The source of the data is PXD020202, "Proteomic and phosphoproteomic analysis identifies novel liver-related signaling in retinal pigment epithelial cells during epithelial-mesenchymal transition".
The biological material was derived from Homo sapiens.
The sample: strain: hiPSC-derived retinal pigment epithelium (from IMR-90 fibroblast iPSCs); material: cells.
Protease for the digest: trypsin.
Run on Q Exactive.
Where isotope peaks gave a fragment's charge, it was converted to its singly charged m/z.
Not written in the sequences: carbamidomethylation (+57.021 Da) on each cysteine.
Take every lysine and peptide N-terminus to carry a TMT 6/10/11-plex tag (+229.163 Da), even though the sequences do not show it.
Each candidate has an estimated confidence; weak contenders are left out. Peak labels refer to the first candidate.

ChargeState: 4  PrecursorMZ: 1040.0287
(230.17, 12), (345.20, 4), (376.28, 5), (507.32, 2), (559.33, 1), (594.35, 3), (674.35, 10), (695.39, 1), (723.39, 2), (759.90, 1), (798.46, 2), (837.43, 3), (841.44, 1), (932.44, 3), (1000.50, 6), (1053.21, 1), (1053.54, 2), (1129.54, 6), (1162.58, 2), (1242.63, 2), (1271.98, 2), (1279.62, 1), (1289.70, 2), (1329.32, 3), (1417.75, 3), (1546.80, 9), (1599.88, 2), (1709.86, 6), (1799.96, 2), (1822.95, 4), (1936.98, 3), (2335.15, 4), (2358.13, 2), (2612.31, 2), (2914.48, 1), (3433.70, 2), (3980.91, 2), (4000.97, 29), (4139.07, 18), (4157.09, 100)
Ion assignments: 376.28 -> y1 +K, 507.32 -> y2 +M, 594.35 -> y3 +S, 723.39 -> y4 +E, 837.43 -> y5 +N, 1000.50 -> y6 +Y, 1129.54 -> y7 +E, 1242.63 -> y8 +I, 1599.88 -> y9 +K, 1799.96 -> y11 +AE, 2335.15 -> y15, 345.20 -> b1 +D, 559.33 -> b3 +LT, 674.35 -> b4 +D, 932.44 -> b6 +EE, 1289.70 -> b7 +K, 1417.75 -> b8 +Q, 1546.80 -> b9 +E, 1709.86 -> b10 +Y, 1822.95 -> b11 +L, 1936.98 -> b12 +N, 2358.13 -> b15 +EYE, 1279.62 -> b17²⁺ +AE, 1053.21 -> b20³⁺ +KIE, 4157.09 -> precursor, 230.17 -> tag ion, 1053.54 -> b20³⁺ M+1
Match: DLTDEEKQEYLNEYEAEKIEYNESMK
How sure: 99%
Modified residues: only the fixed ones | Molecular formula: C171[13C]16H290N36[15N]4O63S | Calculated mass: 4156.0857 Da | Bond coverage: 20 of 25 | Protein match: SWI/SNF-related matrix-associated actin-dependent regulator of chromatin subfamily E member 1 (SMARCE1, Q969G3) | Residues the ladder does not order: L2-T3, E13-E15, A16-E17